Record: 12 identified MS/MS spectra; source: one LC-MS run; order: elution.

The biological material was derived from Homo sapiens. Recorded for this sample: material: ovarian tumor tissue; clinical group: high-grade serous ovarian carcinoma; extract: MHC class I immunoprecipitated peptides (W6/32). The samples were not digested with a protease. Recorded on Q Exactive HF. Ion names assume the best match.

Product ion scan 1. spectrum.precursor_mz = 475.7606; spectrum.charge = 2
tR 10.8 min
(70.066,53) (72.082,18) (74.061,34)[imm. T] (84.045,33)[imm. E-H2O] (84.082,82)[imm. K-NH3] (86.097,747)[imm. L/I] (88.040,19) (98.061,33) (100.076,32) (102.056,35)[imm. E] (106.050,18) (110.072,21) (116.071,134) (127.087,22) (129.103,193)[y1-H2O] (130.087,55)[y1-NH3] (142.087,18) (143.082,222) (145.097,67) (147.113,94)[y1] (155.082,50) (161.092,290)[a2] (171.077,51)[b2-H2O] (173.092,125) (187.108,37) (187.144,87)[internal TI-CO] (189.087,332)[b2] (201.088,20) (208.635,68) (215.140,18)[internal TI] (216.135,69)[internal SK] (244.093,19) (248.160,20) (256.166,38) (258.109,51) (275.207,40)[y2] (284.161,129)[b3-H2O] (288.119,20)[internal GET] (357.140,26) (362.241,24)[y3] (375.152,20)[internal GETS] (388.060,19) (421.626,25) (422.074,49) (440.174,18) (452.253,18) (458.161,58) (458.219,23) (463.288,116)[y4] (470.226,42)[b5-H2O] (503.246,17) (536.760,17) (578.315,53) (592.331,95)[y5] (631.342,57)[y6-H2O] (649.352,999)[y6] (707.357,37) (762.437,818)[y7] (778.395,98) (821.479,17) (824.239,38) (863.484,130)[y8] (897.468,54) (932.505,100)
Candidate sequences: {"STIGETSKK": "99%"}
Precursor error: -1.4 ppm | Intensity explained: 72%

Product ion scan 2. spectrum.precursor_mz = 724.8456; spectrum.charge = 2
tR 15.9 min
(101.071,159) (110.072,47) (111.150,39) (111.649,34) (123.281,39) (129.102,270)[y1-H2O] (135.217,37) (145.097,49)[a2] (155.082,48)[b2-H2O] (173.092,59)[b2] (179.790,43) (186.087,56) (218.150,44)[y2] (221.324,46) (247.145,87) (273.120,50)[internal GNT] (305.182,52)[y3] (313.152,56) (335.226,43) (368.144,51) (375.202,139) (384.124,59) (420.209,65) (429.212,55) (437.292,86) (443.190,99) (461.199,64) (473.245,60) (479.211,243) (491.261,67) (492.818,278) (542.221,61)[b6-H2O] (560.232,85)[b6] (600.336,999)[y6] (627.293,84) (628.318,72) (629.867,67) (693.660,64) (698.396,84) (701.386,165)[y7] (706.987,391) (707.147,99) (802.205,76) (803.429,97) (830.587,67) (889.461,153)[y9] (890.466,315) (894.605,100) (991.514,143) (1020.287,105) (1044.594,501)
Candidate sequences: {"ATDGNTSTTPPTSAK": "90%"}
Precursor error: -1.7 ppm | Intensity explained: 33%

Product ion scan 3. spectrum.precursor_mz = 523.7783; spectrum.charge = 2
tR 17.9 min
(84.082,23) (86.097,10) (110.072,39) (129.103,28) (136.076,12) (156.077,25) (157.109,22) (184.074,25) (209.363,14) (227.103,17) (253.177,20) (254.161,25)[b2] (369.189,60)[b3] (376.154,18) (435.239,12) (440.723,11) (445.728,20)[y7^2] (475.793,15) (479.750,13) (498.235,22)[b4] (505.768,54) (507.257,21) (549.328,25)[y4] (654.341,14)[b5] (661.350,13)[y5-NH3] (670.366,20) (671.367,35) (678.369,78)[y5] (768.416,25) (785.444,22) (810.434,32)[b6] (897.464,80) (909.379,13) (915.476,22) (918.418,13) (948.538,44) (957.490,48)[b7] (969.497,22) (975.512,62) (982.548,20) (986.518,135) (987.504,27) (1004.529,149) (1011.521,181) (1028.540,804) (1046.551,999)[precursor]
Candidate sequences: {"RPDERRFA": "90%"}
Precursor error: +0.3 ppm | Intensity explained: 39%

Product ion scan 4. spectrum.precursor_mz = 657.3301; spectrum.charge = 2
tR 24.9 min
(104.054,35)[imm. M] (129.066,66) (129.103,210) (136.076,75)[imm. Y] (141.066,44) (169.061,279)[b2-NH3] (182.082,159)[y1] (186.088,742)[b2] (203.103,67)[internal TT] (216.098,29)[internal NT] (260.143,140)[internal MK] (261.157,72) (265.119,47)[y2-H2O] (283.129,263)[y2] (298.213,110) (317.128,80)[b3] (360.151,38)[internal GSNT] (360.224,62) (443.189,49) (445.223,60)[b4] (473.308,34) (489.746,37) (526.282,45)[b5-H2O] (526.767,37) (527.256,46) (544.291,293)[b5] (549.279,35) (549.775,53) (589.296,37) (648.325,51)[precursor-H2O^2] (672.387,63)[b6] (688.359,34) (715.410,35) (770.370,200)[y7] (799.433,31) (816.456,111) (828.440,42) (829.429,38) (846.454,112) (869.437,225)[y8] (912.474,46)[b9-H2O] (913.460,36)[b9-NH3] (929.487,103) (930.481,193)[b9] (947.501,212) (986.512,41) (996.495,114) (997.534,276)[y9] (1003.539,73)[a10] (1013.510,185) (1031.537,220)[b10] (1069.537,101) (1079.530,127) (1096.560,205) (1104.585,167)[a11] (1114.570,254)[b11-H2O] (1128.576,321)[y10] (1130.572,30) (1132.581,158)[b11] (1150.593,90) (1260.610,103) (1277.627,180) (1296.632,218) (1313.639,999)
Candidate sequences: {"GQMKVKGSNTTY": "99%"}
Precursor error: +0.8 ppm | Intensity explained: 54%

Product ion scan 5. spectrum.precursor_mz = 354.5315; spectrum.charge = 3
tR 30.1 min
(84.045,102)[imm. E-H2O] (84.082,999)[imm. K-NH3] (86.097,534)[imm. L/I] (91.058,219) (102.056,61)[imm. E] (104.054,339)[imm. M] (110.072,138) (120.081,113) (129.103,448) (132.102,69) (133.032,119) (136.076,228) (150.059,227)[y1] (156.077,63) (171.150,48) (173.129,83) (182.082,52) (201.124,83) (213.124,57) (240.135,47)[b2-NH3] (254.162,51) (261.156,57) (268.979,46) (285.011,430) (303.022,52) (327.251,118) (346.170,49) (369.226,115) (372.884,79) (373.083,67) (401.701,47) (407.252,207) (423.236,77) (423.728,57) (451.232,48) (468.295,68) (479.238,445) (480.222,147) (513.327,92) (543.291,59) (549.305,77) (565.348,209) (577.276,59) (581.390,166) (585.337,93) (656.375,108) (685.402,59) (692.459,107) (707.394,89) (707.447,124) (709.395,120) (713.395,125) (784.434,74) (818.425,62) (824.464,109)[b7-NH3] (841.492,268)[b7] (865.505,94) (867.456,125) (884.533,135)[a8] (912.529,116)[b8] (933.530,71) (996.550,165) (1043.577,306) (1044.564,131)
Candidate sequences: {"KQISRVEAM": "85%"}
Precursor error: +2.6 ppm | Intensity explained: 31%

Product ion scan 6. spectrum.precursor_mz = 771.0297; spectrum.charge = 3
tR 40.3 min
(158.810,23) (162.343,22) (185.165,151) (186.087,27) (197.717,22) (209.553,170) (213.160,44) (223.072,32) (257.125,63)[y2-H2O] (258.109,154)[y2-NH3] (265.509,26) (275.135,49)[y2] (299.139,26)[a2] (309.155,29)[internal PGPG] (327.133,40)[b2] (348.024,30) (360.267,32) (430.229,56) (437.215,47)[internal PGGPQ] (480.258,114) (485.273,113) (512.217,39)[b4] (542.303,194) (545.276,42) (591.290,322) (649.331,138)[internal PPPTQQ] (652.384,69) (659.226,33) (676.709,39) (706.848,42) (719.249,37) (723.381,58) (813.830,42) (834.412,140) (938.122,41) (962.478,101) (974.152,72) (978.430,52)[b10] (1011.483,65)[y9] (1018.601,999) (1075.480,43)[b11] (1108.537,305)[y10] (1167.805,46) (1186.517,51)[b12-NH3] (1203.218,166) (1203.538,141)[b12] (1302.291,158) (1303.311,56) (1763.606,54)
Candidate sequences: {"YYGQTPGPGGPQPPPTQQGQQQ": "90%"}
Precursor error: +0.3 ppm | Intensity explained: 26%

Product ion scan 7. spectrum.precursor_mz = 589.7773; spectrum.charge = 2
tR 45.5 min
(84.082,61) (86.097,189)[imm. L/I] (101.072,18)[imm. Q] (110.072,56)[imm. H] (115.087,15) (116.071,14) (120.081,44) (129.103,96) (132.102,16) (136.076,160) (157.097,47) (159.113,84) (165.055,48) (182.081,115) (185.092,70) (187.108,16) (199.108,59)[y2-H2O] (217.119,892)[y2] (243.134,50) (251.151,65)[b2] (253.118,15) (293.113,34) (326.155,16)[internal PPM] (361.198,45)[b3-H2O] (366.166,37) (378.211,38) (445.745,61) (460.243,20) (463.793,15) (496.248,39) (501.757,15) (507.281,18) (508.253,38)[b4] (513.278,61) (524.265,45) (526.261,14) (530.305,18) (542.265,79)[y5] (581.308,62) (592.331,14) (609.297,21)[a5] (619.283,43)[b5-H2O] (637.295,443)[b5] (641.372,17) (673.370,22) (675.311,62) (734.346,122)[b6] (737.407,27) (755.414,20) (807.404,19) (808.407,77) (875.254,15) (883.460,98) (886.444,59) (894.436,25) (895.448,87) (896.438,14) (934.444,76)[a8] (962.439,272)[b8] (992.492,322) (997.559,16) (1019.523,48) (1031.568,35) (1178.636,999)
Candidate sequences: {"HLQEEPPMPT": "99%"}
Precursor error: -3.1 ppm | Intensity explained: 42%

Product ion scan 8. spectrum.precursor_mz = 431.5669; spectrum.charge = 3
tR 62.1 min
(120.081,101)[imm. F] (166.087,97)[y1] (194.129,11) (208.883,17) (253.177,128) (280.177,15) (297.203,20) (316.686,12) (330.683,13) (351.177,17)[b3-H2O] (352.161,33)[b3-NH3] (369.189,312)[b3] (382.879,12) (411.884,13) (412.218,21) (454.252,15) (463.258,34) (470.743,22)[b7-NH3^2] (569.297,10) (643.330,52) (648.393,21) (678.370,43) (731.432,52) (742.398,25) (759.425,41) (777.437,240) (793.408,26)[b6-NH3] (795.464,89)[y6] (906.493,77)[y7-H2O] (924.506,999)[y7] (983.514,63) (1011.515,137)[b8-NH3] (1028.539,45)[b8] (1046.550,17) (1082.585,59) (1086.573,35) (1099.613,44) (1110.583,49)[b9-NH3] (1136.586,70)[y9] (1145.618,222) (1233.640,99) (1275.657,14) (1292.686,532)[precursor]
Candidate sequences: {"RPDERRFAVF": "99%"}
Precursor error: +0.2 ppm | Intensity explained: 66%

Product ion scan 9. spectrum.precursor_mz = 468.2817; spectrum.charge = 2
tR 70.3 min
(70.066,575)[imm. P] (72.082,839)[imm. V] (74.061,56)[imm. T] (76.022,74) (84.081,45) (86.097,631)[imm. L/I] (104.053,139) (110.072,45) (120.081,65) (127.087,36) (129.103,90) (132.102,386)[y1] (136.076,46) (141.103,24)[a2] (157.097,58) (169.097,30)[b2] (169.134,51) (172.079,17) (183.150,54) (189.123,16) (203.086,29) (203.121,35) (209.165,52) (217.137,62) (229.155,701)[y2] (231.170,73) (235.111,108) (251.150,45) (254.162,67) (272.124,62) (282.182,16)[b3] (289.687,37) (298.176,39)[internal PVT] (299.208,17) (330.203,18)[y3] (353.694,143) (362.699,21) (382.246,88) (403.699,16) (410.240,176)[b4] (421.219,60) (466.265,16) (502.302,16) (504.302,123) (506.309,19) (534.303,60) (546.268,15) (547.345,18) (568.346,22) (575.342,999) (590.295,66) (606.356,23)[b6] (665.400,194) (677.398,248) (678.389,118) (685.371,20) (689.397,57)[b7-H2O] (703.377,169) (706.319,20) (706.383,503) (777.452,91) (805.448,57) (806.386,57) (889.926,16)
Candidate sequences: {"APLQPVTPL": "99%"}
Precursor error: +0.1 ppm | Intensity explained: 44%
Probable second peptide in the scan: VGDPSVHLL [z=2] - b2 157.097, b3 272.124, y3 382.246, y5 568.346, y6 665.400

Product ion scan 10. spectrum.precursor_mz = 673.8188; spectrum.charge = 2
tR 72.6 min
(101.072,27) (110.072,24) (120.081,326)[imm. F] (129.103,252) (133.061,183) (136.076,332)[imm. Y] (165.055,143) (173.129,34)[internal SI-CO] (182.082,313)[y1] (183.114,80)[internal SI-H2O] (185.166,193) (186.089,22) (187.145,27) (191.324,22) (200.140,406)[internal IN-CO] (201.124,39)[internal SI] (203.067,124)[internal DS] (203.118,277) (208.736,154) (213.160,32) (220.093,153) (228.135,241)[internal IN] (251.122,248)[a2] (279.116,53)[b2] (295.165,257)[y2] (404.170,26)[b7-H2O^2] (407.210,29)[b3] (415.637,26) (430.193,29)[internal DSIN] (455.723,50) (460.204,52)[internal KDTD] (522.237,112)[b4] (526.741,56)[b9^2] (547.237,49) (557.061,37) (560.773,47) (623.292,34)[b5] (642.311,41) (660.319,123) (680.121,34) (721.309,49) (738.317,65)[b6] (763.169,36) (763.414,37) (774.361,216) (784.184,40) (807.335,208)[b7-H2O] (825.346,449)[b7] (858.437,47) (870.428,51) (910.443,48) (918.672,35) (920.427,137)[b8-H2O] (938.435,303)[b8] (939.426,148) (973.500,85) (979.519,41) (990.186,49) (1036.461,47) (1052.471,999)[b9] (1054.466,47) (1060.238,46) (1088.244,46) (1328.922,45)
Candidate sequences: {"FMKDTDSINLY": "99%"}
Precursor error: +0.5 ppm | Intensity explained: 62%

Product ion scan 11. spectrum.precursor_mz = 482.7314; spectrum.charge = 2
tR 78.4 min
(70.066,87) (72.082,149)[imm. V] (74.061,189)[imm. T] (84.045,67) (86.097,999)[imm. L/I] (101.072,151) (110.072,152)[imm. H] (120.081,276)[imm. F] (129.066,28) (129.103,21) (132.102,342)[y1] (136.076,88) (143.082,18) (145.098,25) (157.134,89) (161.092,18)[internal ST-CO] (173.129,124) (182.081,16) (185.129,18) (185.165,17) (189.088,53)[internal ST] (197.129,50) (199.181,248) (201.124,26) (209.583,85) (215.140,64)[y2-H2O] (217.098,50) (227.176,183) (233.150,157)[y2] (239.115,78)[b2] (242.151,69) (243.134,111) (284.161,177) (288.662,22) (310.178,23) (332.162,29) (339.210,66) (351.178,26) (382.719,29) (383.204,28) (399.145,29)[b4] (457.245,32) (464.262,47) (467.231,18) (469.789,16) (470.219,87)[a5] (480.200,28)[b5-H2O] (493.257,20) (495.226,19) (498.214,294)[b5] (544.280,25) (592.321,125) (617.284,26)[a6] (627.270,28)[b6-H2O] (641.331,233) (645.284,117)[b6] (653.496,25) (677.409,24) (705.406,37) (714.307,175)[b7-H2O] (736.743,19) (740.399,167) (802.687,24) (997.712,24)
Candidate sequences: {"HTCGVFSTL": "99%"}
Precursor error: -0.2 ppm | Intensity explained: 54%

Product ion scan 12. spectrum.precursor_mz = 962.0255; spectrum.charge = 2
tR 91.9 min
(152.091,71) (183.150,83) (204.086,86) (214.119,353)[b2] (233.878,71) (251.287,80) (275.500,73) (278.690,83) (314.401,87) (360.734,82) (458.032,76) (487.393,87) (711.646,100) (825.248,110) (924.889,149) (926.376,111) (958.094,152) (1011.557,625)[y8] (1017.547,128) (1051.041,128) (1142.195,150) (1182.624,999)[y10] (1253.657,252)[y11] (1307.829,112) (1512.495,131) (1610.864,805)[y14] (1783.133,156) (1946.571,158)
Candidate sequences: {"VNVPLFAGNPQLQEQLR": "90%"}
Precursor error: -0.5 ppm | Intensity explained: 55%